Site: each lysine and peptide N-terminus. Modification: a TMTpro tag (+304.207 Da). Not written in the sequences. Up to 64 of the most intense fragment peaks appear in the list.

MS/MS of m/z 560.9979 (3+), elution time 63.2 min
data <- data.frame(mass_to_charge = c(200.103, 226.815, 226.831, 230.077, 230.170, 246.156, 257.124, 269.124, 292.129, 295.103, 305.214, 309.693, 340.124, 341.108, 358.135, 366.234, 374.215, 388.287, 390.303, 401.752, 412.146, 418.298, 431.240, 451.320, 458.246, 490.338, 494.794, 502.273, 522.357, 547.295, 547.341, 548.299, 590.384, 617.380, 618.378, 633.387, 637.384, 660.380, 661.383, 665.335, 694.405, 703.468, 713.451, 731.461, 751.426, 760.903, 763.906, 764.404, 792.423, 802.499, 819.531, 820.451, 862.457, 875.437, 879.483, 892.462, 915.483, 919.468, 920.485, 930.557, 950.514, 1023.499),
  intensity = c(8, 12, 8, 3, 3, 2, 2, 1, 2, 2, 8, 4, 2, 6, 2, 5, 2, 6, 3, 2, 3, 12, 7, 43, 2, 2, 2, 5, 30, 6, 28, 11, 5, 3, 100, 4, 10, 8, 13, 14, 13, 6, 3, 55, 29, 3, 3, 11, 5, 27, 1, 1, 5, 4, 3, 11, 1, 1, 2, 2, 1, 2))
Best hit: LEALAQGGDAK
Estimated confidence: 0.99
Alternatives: none
Mods: only the fixed ones
Matched intensity: 70%
Cleavages seen: 10 of 10
Stretches of unproven order: none
Fragment assignments: 451.320 (y1) | 522.357 (y2) | 637.384 (y3) | 694.405 (y4) | 751.426 (y5) | 879.483 (y6) | 950.514 (y7) | 418.298 (b1) | 547.341 (b2) | 618.378 (b3) | 731.461 (b4) | 802.499 (b5) | 930.557 (b6) | 862.457 (y6-NH3) | 431.240 (y6-H2O++) | 713.451 (b4-H2O) | 390.303 (a1) | 590.384 (a3) | 703.468 (a4) | 200.103 (int AQ) | 230.077 (int GGD) | 257.124 (int AQG) | 358.135 (int QGGD) | 305.214 (cleaved tag)

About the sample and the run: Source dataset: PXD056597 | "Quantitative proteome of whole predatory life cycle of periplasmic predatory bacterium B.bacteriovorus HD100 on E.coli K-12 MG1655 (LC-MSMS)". The sample analysed here came from Bdellovibrio bacteriovorus HD100. Conditions of this sample: strain: HD100 and K-12 MG1655; material: cell pellet; genotype: wild type; medium: Ca/HEPES buffer. The protease used was trypsin. Measurements were performed with Orbitrap Fusion Lumos as the instrument.